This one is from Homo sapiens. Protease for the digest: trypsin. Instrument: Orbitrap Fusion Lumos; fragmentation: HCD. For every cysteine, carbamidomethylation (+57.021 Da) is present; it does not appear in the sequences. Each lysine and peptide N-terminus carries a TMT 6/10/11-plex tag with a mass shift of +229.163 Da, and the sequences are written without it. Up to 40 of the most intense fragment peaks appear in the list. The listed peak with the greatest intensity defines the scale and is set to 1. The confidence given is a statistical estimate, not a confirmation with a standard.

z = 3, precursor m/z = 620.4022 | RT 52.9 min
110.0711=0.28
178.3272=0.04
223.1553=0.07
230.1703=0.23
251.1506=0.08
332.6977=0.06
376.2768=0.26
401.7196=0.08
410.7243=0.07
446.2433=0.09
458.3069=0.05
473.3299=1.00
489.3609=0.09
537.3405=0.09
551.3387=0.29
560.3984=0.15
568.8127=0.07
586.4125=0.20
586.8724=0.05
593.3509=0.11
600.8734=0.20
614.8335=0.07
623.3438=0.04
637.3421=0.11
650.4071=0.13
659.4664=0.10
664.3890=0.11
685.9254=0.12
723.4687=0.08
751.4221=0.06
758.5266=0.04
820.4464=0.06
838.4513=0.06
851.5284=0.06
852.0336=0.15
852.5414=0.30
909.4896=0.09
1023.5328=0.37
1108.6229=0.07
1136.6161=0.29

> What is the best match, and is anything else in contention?
NKLTGEVVALK, very high, 99%

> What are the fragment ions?
- whole tag, 230.17
- y1, 376.28
- b4²⁺, 458.31
- y2, 489.36
- b6²⁺, 551.34
- y3, 560.40
- b7²⁺, 600.87
- b8²⁺, 650.41
- y4, 659.47
- b9²⁺, 685.93

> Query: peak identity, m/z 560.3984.
m/z 560.3984 is identified as y3, representing the last 3 residues (ALK), charge 1+.